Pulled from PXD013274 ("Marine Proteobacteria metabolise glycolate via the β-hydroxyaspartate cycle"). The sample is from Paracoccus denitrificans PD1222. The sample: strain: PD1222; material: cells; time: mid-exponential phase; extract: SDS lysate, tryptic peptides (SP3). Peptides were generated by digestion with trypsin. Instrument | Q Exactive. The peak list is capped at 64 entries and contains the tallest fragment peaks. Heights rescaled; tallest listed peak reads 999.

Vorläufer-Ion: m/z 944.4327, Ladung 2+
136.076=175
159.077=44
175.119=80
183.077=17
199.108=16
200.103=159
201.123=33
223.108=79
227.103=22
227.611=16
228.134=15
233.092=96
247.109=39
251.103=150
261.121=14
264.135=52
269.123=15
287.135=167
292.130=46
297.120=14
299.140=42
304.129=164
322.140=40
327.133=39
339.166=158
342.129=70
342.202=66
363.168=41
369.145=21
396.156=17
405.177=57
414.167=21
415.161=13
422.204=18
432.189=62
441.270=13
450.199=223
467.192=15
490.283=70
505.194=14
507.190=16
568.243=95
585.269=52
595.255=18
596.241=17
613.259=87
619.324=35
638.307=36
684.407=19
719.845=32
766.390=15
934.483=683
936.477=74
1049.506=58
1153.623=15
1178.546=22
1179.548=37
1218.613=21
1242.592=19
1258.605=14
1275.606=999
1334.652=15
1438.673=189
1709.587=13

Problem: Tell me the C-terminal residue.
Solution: The residue is arginine (R).

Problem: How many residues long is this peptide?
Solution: It contains 16 residues.

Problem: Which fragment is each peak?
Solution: [(136.076, "Y immonium"), (159.077, "internal SA"), (175.119, "y1"), (199.108, "internal PE-CO"), (200.103, "internal AQ"), (223.108, "a2"), (227.103, "internal PE"), (233.092, "b2-H2O"), (251.103, "b2"), (261.121, "internal YP"), (264.135, "internal QY-CO"), (269.123, "internal SAQ-H2O"), (287.135, "internal SAQ"), (292.130, "internal QY"), (304.129, "b3-H2O"), (322.140, "b3"), (342.129, "internal PED"), (363.168, "internal AQY"), (422.204, "a4"), (432.189, "b4-H2O"), (450.199, "b4"), (490.283, "y4"), (505.194, "internal YPED"), (585.269, "a5"), (595.255, "b5-H2O"), (596.241, "b5-NH3"), (613.259, "b5"), (619.324, "y5"), (638.307, "y11++"), (719.845, "y12++"), (766.390, "y6"), (934.483, "y8"), (1049.506, "y9"), (1178.546, "y10"), (1275.606, "y11"), (1438.673, "y12")]

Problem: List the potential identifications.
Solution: YSAQYPEDPAFEALMR
Conf.: 99%

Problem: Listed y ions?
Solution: y1, y4, y5, y6, y8, y9, y10, y11 and y12.

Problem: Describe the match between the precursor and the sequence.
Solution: The m/z calculates to 944.4327, so the error is 0.0 ppm.

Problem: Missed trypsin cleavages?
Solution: Missed sites: 0.